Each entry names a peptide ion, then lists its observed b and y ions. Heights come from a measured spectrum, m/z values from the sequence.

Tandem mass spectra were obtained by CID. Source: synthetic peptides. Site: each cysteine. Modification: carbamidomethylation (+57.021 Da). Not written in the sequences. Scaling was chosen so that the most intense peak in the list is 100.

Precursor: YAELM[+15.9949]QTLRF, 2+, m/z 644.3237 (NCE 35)
mz[235.11]=9 <b2>
mz[322.19]=18 <y2>
mz[364.15]=11 <b3>
mz[435.27]=11 <y3>
mz[462.75]=2 <y7^2+>
mz[477.23]=7 <b4>
mz[527.27]=6 <y8^2+>
mz[536.32]=11 <y4>
mz[561.78]=100 <b9^2+>
mz[624.27]=6 <b5>
mz[664.38]=13 <y5>
mz[752.33]=4 <b6>
mz[811.41]=20 <y6>
mz[853.38]=3 <b7>
mz[924.50]=17 <y7>
mz[966.46]=7 <b8>
mz[1053.54]=12 <y8>
mz[1122.56]=2 <b9>
mz[1124.58]=1 <y9>

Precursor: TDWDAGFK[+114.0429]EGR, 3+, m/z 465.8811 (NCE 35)
mz[175.12]=2 <y1>
mz[217.08]=16 <b2>
mz[232.14]=3 <y2>
mz[302.16]=8 <y4^2+>
mz[361.18]=8 <y3>
mz[375.70]=5 <y5^2+>
mz[403.16]=2 <b3>
mz[404.21]=7 <y6^2+>
mz[439.73]=23 <y7^2+>
mz[497.24]=9 <y8^2+>
mz[518.19]=6 <b4>
mz[582.75]=3 <b9^2+>
mz[589.23]=3 <b5>
mz[590.28]=100 <y9^2+>
mz[603.32]=4 <y4>
mz[646.25]=2 <b6>
mz[647.79]=10 <y10^2+>
mz[793.32]=2 <b7>
mz[807.41]=2 <y6>
mz[878.45]=1 <y7>

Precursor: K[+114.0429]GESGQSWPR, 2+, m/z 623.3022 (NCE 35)
mz[175.12]=1 <y1>
mz[272.17]=97 <y2>
mz[300.17]=23 <b2>
mz[365.69]=2 <y6^2+>
mz[429.21]=51 <b3>
mz[458.25]=43 <y3>
mz[502.23]=2 <y9^2+>
mz[516.24]=24 <b4>
mz[545.28]=51 <y4>
mz[573.26]=11 <b5>
mz[673.34]=14 <y5>
mz[701.32]=22 <b6>
mz[730.36]=52 <y6>
mz[788.35]=22 <b7>
mz[817.40]=100 <y7>
mz[946.44]=52 <y8>
mz[974.43]=81 <b8>
mz[1003.46]=34 <y9>
mz[1071.49]=5 <b9>